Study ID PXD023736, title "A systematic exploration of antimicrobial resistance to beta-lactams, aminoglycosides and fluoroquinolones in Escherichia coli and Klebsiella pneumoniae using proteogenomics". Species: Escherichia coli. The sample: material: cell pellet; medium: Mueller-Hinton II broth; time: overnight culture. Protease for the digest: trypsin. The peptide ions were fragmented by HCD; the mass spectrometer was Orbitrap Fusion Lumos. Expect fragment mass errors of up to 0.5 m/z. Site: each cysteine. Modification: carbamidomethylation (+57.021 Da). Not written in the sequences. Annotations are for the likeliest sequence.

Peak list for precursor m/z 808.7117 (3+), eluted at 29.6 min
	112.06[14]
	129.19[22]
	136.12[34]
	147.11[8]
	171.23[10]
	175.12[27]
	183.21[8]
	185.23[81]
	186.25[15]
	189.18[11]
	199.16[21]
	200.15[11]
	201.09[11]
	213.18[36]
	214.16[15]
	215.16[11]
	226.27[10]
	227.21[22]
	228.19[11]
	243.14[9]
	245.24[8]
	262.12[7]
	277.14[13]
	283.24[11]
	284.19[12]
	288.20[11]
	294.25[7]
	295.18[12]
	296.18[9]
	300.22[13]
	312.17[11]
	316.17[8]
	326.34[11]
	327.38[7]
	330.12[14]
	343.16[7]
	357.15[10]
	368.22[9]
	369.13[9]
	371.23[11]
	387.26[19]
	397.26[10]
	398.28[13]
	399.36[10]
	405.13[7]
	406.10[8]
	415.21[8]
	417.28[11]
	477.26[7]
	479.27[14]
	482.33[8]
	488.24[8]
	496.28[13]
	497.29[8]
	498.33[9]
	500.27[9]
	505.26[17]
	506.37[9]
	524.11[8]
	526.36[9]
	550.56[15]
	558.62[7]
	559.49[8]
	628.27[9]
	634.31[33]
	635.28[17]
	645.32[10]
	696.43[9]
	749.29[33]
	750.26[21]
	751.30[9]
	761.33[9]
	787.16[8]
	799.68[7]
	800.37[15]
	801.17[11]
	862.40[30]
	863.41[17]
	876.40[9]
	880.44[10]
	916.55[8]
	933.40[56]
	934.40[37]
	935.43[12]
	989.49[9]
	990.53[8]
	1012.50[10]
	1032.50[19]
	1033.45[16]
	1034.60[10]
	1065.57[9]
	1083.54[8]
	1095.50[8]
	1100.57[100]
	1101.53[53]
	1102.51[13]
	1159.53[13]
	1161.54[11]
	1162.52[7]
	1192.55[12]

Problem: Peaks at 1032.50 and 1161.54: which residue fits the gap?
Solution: Measured gap 129.04 versus residue mass 129.04: a match to glutamate (E).

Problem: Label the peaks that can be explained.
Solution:
175.12 → y1+
505.26 → y4+
634.31 → y5+
749.29 → y6+
862.40 → y7+
933.40 → y8+
1032.50 → y9+
1161.54 → y10+
213.18 → b2+
558.62 → b10++
488.24 → y4-NH3+
916.55 → y8-NH3+
496.28 → b5-H2O+
185.23 → a2+
371.23 → a4+
635.28 → y5+ M+1
750.26 → y6+ M+1
863.41 → y7+ M+1
934.40 → y8+ M+1
1033.45 → y9+ M+1
1162.52 → y10+ M+1

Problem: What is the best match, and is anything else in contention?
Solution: VIEGDKNVNM(ox)M(ox)EVAIDEACVR - 99%